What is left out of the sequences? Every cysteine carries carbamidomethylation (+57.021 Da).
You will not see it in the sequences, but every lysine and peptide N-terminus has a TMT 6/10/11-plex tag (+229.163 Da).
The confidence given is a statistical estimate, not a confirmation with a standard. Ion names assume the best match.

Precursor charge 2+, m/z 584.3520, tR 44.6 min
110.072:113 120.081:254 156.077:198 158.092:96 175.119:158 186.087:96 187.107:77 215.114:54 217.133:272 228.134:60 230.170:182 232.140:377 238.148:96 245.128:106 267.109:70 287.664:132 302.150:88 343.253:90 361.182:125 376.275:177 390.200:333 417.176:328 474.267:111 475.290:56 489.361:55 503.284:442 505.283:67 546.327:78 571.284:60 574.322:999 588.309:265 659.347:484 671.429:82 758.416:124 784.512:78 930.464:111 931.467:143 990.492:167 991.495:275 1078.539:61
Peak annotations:
mz,ion
110.072,immonium H
156.077,y1
230.170,intact tag
267.109,y2-H2O
671.429,b4
784.512,b5
Call: TLLNLVEH (leaning, 65%)
Precursor neutral mass: 1166.689 Da

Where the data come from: The specimen is from Oceanidesulfovibrio marinus. The sample: run type: fraction series; strain: CS1; material: cells. The digesting enzyme was trypsin. Tandem mass spectra were obtained on Q Exactive Plus by means of HCD fragmentation.